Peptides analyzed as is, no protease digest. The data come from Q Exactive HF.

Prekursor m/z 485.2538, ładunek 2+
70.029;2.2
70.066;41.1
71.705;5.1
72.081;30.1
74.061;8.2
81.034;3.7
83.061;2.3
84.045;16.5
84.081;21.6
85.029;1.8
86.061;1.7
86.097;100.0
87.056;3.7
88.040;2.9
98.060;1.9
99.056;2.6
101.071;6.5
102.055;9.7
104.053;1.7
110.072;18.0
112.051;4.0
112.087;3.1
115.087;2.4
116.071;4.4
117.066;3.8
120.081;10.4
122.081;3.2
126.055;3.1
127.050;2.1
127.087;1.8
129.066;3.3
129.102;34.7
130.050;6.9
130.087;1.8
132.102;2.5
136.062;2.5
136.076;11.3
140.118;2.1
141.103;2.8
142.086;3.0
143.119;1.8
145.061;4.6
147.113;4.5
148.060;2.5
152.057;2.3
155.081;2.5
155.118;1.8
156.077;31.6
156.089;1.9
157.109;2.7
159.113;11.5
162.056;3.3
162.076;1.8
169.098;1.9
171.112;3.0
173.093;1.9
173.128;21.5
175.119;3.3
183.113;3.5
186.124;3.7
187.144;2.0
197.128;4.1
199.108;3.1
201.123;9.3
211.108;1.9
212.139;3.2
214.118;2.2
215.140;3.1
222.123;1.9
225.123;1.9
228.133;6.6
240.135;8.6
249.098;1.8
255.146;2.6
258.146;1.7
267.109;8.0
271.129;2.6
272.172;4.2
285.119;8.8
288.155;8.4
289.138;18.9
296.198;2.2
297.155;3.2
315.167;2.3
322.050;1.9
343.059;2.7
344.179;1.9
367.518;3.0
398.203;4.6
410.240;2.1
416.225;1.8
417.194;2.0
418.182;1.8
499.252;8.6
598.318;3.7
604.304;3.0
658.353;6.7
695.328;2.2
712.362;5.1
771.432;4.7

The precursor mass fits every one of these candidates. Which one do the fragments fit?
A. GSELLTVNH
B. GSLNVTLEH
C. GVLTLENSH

The answer is B.

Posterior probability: 99%
Peaks accounted for:
  156.077 y1+
  285.119 y2+
  398.203 y3+
  499.252 y4+
  598.318 y5+
  712.362 y6+
  145.061 b2+
  258.146 b3+
  267.109 y2-H2O+
  695.328 y6-NH3+
  127.050 b2-H2O+
  240.135 b3-H2O+
  117.066 a2+
  297.155 int SLN-H2O
  315.167 int SLN
  344.179 int TLE
  72.081 imm. V
  74.061 imm. T
  84.045 imm. E-H2O
  86.097 imm. L/I
  87.056 imm. N
  102.055 imm. E
  110.072 imm. H